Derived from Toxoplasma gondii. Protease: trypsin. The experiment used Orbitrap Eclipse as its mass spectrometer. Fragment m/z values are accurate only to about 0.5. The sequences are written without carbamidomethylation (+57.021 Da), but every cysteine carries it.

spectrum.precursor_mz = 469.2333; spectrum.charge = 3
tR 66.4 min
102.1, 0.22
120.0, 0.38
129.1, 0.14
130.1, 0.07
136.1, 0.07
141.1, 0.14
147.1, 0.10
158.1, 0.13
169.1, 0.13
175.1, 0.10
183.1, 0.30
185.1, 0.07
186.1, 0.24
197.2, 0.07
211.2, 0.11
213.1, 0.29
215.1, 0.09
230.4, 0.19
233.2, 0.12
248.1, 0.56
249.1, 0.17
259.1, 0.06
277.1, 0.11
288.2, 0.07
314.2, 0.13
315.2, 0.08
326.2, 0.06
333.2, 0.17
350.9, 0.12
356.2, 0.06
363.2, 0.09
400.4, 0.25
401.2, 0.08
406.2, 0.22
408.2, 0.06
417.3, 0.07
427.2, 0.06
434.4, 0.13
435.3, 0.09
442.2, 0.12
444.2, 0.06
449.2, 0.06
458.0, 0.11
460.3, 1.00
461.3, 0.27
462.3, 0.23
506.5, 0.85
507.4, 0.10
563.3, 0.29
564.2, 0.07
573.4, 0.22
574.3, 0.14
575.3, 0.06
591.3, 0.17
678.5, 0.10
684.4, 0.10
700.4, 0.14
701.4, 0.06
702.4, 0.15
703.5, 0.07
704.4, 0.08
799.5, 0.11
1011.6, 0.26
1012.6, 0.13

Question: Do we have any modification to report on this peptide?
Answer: No modifications to list.

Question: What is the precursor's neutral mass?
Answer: 1404.678 Da. Working: subtract the proton mass 1.00728 from the m/z, then multiply by 3.

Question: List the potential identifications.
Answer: NAFEEIEIPDTK, probability 0.99

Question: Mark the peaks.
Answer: Imm-F = 120.0; y1-H2O = 129.1; y1 = 147.1; a2 = 158.1; b2-NH3 = 169.1; b2 = 186.1; y2 = 248.1; b3 = 333.2; y3 = 363.2; b7 2+ = 417.3; y4-H2O = 442.2; b4-H2O = 444.2; y4 = 460.3; y4 M+1 = 461.3; a5 = 563.3; y5 = 573.4; b5 = 591.3; y6-H2O = 684.4; y6 = 702.4; y6 M+1 = 703.5; b6 = 704.4

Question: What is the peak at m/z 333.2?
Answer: That peak, m/z 333.2, is b3: the first 3 residues (NAF), charge 1+.